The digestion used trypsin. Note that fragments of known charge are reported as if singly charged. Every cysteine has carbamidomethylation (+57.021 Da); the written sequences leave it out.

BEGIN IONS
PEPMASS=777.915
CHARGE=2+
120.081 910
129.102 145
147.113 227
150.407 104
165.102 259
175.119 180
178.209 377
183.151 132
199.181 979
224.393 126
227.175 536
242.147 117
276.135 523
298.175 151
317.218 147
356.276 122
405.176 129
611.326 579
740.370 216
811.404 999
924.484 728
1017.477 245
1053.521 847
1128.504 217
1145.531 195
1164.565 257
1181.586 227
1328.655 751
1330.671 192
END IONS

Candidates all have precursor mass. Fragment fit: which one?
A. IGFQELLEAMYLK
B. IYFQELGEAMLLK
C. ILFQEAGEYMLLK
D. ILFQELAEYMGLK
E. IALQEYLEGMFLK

Option D: ILFQELAEYMGLK.

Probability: 0.99
Assignments: y1 = 147.113, y3 = 317.218, y5 = 611.326, y6 = 740.370, y7 = 811.404, y8 = 924.484, y9 = 1053.521, y10 = 1181.586, y11 = 1328.655, b2 = 227.175, y1-H2O = 129.102, y10-NH3 = 1164.565, a2 = 199.181, internal-FQ = 276.135, internal-FQE = 405.176, imm. F = 120.081